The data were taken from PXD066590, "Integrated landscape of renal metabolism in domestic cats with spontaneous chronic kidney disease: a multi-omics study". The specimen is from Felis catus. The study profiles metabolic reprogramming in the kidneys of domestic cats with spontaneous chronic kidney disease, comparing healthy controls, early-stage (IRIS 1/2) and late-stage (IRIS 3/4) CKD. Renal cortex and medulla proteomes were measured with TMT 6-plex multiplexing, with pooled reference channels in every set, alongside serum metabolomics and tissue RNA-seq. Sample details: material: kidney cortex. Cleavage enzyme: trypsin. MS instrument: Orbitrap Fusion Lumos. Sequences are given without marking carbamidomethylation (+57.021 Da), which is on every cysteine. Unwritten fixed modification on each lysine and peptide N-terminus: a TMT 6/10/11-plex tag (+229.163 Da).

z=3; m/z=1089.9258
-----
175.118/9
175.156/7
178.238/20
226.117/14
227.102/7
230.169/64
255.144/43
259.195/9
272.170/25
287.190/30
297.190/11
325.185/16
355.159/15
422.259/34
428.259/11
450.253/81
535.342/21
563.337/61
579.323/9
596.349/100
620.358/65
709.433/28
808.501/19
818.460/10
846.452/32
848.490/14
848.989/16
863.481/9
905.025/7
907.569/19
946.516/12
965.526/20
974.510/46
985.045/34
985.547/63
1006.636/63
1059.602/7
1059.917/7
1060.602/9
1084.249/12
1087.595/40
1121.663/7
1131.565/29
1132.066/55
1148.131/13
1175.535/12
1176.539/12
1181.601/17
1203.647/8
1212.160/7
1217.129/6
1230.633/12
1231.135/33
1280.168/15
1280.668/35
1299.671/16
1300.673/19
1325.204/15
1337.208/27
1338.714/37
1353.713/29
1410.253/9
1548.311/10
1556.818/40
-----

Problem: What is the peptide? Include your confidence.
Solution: GYLGPEQLPDCLKGCDVVVIPAGVPR
Confidence: firm, 99%
Also possible: n/a

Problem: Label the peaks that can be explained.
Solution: 175.12 [y1] | 226.12 [internal-PAG] | 227.10 [internal-PE] | 230.17 [whole tag] | 255.14 [y2-17] | 259.20 [a1] | 272.17 [y2] | 287.19 [b1] | 325.19 [internal-PAGV] | 355.16 [internal-PEQ] | 422.26 [a2] | 428.26 [y4] | 450.25 [b2] | 535.34 [a3] | 563.34 [b3] | 579.32 [y6-17] | 596.35 [y6] | 620.36 [b4] | 709.43 [y7] | 808.50 [y8] | 818.46 [a6] | 846.45 [b6] | 848.49 [y14(2+)] | 848.99 [y14(2+) M+1] | 905.03 [y15(2+)] | 907.57 [y9] | 946.52 [a7] | 965.53 [b13(2+)] | 974.51 [b7] | 985.05 [y16(2+)] | 985.55 [y16(2+) M+1] | 1006.64 [y10] | 1059.60 [a8] | 1060.60 [a8 M+1] | 1084.25 [prec-17(3+)] | 1087.60 [b8] | 1121.66 [y11] | 1131.57 [b16(2+)] | 1132.07 [b16(2+) M+1] | 1230.63 [b18(2+)] | 1231.14 [b18(2+) M+1] | 1280.17 [b19(2+)] | 1280.67 [b19(2+) M+1] | 1299.67 [b10] | 1300.67 [b10 M+1] | 1338.71 [y13]

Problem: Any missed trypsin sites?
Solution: The sequence shows 1: after K13.

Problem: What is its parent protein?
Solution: Malate dehydrogenase, mitochondrial (MDH2, K0J107), residues 79 to 104.

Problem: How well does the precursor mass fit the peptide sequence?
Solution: Calculated m/z 1089.9260 implies an error of -0.2 ppm.